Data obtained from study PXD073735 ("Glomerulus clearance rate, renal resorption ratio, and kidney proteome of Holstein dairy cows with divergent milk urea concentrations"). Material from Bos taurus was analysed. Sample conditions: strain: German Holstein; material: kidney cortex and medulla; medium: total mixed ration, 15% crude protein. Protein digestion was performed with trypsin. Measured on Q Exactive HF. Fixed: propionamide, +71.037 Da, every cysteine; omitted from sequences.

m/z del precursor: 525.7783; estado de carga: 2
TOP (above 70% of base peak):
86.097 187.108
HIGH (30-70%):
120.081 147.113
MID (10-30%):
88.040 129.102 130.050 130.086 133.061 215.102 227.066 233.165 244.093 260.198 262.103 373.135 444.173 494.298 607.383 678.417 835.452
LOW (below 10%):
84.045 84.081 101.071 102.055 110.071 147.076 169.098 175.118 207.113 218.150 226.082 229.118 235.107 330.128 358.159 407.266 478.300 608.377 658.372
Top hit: (ac)-SDQALSFLK
Est. probability: 0.99
Mods: acetylation on the N-terminus
Monoisotopic mass: 1049.5393 Da
Mass error: +2.6 ppm
Intensity explained: 64%
Bond coverage: 7 of 8
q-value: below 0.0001
Organism: Bos taurus
Order not fixed by the main ion series: D2-Q3
Fragment ions:
L/I immonium	86.097
F immonium	120.081
y1	147.113
internal-DQ	244.093
y6	678.417
y4	494.298
y5	607.383
b2-H2O	227.066
D immonium	88.040
y1-H2O	129.102
y2	260.198
b4	444.173
y1-NH3	130.086
b3	373.135
b1	130.050
internal-SF-CO	207.113
K-NH3 immonium	84.081
a1	102.055
Q immonium	101.071
y3	407.266
Q-NH3 immonium	84.045
internal-SF	235.107